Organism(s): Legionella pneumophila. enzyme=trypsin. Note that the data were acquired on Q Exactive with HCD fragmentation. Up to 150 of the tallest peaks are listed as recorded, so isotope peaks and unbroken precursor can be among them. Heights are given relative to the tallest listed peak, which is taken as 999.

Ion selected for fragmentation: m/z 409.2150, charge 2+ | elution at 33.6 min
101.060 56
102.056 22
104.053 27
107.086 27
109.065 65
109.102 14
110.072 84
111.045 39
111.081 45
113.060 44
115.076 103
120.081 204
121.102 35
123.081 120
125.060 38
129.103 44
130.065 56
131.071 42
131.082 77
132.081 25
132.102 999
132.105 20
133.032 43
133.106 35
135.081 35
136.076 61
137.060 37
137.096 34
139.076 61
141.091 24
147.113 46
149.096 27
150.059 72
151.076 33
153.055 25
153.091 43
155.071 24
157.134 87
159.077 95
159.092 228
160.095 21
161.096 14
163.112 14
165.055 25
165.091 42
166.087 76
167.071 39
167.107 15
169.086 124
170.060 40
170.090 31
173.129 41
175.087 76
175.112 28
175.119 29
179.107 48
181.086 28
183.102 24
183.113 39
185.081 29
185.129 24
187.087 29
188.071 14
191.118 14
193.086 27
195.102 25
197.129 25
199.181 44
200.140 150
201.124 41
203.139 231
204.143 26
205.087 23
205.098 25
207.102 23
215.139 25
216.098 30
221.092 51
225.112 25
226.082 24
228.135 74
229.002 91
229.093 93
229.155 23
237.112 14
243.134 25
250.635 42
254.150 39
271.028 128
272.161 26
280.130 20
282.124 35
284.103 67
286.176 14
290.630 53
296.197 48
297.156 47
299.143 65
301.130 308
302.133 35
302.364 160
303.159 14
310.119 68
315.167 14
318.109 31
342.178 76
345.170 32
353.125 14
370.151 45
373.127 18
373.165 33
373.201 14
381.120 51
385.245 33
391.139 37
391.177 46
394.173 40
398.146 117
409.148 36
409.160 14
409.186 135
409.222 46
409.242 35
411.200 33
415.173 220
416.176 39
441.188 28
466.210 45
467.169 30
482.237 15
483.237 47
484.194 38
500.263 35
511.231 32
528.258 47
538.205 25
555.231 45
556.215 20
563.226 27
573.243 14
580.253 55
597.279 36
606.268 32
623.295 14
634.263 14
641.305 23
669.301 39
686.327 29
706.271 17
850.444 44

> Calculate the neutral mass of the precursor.
Applying (m/z − 1.00728) × 2 yields 816.415 Da.

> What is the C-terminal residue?
Leucine or isoleucine (L/I).

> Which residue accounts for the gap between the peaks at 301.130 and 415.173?
They sit 114.043 apart, and that matches asparagine (N) (residue mass 114.043).

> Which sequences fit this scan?
WNNISAL
Confidence: fairly confident, 95%
Competing matches: nothing close

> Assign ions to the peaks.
{"132.102": "y1", "203.139": "y2", "301.130": "b2", "415.173": "b3", "528.258": "b4", "686.327": "b6", "185.129": "y2-H2O", "272.161": "y3-H2O", "385.245": "y4-H2O", "284.103": "b2-NH3", "398.146": "b3-NH3", "511.231": "b4-NH3", "597.279": "b5-H2O", "669.301": "b6-NH3", "500.263": "a4", "297.156": "internal NIS-H2O", "315.167": "internal NIS", "342.178": "internal NNI", "159.092": "imm W", "133.106": "y1 isotope", "160.095": "imm W isotope", "204.143": "y2 isotope", "302.133": "b2 isotope", "416.176": "b3 isotope"}

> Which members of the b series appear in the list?
b2, b3, b4 and b6.

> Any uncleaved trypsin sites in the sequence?
Count: 0.